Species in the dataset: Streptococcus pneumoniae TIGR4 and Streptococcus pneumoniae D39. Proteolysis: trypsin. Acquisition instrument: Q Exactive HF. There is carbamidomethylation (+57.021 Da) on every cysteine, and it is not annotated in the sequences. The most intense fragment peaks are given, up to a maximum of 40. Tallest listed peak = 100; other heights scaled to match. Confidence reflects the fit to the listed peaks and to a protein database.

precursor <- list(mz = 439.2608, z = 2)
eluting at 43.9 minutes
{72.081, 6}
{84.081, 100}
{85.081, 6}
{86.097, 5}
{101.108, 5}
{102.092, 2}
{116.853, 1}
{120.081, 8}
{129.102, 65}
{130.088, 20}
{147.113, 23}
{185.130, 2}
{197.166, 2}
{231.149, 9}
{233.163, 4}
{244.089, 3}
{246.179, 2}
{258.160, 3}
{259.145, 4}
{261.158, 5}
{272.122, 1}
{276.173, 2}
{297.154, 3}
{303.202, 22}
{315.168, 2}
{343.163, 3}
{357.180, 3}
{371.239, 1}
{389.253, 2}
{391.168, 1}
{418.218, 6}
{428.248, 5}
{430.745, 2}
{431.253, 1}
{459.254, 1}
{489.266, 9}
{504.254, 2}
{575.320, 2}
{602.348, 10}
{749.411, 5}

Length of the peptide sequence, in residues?
Peptide length = 8 residues.

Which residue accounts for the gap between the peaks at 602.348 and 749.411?
Delta = 147.063; match: phenylalanine (F) (residue mass 147.068).

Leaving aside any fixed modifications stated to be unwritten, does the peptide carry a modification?
No, none to report.

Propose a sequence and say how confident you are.
KFLADGVK
Probability: 99%

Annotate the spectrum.
147.11 is y1 +K, 246.18 is y2 +V, 303.20 is y3 +G, 489.27 is y5 +AD, 602.35 is y6 +L, 749.41 is y7 +F, 276.17 is b2 +KF, 389.25 is b3 +L, 575.32 is b5 +AD, 129.10 is y1-H2O, 130.09 is y1-NH3, 258.16 is b2-H2O, 259.15 is b2-NH3, 371.24 is b3-H2O, 101.11 is a1, 430.75 is p-NH3²⁺, 272.12 is internal DGV, 343.16 is internal ADGV, 72.08 is imm V, 84.08 is imm K-NH3, 86.10 is imm L/I, 120.08 is imm F

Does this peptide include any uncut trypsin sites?
The count is 1, after K1.

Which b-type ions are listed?
b2, b3 and b5.

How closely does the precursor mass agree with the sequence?
That is an error of +0.2 ppm, since the calculated m/z is 439.2607.

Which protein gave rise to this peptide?
Fructose-bisphosphate aldolase (fba, P0A4S1, Streptococcus pneumoniae), residues 267 to 274.